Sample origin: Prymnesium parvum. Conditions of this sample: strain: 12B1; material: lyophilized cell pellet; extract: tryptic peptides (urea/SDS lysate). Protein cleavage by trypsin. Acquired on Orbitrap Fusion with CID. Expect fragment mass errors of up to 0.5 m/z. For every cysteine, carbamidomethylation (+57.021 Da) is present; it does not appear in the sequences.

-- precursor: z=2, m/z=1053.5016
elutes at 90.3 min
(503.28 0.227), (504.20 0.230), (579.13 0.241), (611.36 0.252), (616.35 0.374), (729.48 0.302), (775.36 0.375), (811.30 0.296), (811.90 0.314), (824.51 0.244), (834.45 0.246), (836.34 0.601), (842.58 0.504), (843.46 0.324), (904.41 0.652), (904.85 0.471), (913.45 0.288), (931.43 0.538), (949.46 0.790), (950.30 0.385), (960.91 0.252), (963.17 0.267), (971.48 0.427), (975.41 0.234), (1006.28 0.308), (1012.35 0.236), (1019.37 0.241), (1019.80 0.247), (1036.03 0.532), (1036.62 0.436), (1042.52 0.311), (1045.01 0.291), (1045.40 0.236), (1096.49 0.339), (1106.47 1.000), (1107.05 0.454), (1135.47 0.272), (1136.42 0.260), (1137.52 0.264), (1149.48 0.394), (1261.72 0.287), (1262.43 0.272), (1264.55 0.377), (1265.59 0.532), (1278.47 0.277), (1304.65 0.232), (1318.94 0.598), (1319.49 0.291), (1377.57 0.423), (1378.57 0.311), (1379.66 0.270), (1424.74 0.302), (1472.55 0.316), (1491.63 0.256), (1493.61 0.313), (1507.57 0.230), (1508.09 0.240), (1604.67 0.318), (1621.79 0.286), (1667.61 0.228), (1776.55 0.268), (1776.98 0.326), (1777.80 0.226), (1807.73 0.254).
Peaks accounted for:
- 503.28: y5
- 616.35: y6
- 729.48: b6
- 824.51: b7-H2O
- 842.58: b7
- 843.46: b7 13C
- 904.41: y16^2
- 960.91: y17^2
- 971.48: b8
- 975.41: y9
- 1135.47: y10
- 1264.55: y11
- 1377.57: y12
- 1378.57: y12 13C
Proposed sequence: WIGEDKLECTEELGDAIK, very high
Molecular formula: C91H144N22O33S
Mass error: -4.8 ppm
Share of listed intensity explained: 22%
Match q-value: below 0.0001